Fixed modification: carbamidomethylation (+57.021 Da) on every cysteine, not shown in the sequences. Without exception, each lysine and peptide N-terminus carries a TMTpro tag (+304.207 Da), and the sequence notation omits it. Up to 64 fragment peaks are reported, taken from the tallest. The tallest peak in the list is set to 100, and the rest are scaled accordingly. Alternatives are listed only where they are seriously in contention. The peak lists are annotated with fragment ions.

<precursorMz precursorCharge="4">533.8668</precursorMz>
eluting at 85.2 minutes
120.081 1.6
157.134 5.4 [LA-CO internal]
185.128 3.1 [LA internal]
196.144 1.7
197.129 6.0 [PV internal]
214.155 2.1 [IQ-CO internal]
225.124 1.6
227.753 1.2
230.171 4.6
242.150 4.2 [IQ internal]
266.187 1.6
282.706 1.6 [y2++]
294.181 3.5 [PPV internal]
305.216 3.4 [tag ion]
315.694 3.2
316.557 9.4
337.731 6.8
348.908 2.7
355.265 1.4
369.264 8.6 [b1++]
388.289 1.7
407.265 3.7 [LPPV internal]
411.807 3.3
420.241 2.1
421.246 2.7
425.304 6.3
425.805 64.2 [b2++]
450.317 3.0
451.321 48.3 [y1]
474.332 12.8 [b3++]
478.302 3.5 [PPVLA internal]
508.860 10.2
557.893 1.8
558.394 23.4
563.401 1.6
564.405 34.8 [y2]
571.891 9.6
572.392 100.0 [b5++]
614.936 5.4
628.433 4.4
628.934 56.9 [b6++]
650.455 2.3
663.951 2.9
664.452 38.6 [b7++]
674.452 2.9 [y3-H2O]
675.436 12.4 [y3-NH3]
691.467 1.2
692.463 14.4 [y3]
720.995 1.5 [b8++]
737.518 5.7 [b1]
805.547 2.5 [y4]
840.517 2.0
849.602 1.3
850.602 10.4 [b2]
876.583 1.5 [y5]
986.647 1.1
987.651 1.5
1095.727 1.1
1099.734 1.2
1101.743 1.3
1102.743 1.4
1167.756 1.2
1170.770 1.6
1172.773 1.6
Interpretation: KLPPVLAIQLK - 99%
Modified residues: only the fixed ones | Molecular formula: C83[13C]21H181N17[15N]6O22 | Cleavages seen: 9 of 10 | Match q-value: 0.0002 | From protein: Ubiquitin carboxyl-terminal hydrolase 9X (USP9X, Q93008) | Location: 1788-1798 | Species: Homo sapiens | Residues whose order the peaks leave open: P4-V5

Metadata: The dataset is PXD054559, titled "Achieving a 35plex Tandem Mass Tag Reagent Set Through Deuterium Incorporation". The sample derives from Homo sapiens. Sample details: material: cells. Proteolysis: trypsin. Acquired with HCD fragmentation.